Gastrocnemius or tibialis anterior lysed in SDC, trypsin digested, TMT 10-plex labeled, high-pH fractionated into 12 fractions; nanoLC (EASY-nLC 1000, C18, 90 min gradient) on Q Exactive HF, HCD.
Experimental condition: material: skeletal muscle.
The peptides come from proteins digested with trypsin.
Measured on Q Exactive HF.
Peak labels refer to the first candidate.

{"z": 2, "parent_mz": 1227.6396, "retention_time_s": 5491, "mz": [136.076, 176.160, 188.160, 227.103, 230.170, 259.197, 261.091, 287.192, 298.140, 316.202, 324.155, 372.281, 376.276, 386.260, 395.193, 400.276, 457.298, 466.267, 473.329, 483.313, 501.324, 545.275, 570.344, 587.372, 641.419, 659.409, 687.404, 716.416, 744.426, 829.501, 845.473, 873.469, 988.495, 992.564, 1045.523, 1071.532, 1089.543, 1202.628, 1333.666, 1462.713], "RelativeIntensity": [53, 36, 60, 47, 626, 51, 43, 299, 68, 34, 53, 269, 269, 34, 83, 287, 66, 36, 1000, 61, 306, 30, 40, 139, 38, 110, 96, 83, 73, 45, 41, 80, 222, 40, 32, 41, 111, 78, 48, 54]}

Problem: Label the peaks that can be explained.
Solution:
376.276 y1
473.329 y2
587.372 y3
716.416 y4
829.501 y5
992.564 y6
287.192 b1
400.276 b2
501.324 b3
687.404 b4
744.426 b5
873.469 b6
988.495 b7
1089.543 b8
1202.628 b9
1333.666 b10
1462.713 b11
570.344 y3-NH3
483.313 b3-H2O
1071.532 b8-H2O
259.197 a1
372.281 a2
659.409 a4
845.473 a6
261.091 ME internal
136.076 immonium Y
230.170 cleaved tag

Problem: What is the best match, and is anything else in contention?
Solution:
- (+229.16)-GITWGEDTLMEYLENPK(+229.16)	very high

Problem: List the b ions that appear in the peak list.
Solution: b1, b2, b3, b4, b5, b6, b7, b8, b9, b10 and b11.

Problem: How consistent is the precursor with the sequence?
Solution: The expected m/z is 1227.6350, making the error +3.8 ppm.